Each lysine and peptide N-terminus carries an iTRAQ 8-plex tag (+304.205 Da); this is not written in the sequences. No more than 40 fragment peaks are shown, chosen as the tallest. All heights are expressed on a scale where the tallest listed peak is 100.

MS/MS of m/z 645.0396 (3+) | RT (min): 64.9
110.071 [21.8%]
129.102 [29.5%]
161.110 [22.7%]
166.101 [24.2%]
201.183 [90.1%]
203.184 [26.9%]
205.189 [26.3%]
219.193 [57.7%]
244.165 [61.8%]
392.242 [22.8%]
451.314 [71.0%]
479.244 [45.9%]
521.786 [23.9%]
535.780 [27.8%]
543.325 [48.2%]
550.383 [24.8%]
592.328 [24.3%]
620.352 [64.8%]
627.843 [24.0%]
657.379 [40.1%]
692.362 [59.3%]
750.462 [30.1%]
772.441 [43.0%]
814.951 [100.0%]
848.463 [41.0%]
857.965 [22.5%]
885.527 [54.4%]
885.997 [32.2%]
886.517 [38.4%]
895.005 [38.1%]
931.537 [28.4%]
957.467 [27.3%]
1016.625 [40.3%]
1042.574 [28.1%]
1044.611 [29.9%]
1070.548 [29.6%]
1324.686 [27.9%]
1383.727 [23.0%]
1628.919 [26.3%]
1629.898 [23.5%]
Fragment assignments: 451.314 -> y1+; 692.362 -> b9++; 750.462 -> y4+; 550.383 -> y2+; 592.328 -> b7++; 627.843 -> b8++; 1383.727 -> b9+; 110.071 -> Imm-H
Interpretation: LLHAEEWAEVK
ID confidence: 0.50
Also possible: another sequence or form - 0.50
Observed mass: 1932.097 Da

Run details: Taxon: Bos taurus. Conditions of this sample: material: serum; extract: abundant protein depletion (ProteoMiner), tryptic peptides. The protein sample was treated with trypsin for digestion. Fragmentation: HCD; instrument: LTQ Orbitrap.